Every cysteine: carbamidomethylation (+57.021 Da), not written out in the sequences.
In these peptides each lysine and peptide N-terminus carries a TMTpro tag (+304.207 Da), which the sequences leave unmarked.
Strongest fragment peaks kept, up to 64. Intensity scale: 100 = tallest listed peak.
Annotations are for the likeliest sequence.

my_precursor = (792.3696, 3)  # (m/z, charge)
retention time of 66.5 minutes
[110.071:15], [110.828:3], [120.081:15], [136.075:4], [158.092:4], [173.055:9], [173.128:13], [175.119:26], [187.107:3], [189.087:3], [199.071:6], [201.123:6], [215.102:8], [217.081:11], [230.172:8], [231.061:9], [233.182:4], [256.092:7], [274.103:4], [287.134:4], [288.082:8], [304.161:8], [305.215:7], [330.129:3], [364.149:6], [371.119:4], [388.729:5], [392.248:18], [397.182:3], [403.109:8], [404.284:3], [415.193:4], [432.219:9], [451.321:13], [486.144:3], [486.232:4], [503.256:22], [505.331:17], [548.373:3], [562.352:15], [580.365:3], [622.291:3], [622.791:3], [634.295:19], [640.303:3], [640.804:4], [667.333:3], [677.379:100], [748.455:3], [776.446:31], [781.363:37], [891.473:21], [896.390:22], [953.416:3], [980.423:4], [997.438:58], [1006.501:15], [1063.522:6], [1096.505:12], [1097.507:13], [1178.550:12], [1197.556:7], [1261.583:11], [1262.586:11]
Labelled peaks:
120.081  imm(F)
158.092  y1-NH3
173.055  int GD
173.128  int TV-CO
175.119  y1
187.107  int DV-CO
189.087  int DT-CO
199.071  int DT-H2O
201.123  int TV
215.102  int DV
217.081  int DT
231.061  int DD
256.092  int GDT-H2O
274.103  int GDT
287.134  y2-NH3
288.082  int DDG
304.161  y2
305.215  intact tag
330.129  int DVD
364.149  int TDF
392.248  b1
403.109  int DDGD
415.193  y3-NH3
432.219  y3
486.232  y4-NH3
503.256  y4
505.331  b2
562.352  b3
634.295  y5
677.379  b4
748.455  a5
776.446  b5
781.363  y6
891.473  b6
896.390  y7
980.423  y8-NH3
997.438  y8
1006.501  b7
1063.522  b8
1096.505  y9
1097.507  y9 isotope
1178.550  b9
1197.556  y10
1261.583  b10-H2O
1262.586  b10-H2O isotope
Match: SLGDVDDGDTVTDFMAQER (very strong, 99%)
Modified residues: only the fixed ones; Elemental formula: C92[13C]7H156N24[15N]2O39S; Theoretical neutral mass: 2374.0919 Da; Explained intensity: 88%; Cleavages seen: 18 of 18; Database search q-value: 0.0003; Source protein: Ribosome-releasing factor 2, mitochondrial (GFM2, Q969S9); Taxon: Homo sapiens; Measured neutral mass: 2374.087 Da; Residues whose order the peaks leave open: none

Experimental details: Species: Homo sapiens. Conditions of this sample: material: cells. Digestion protease: trypsin. Fragmentation type: HCD.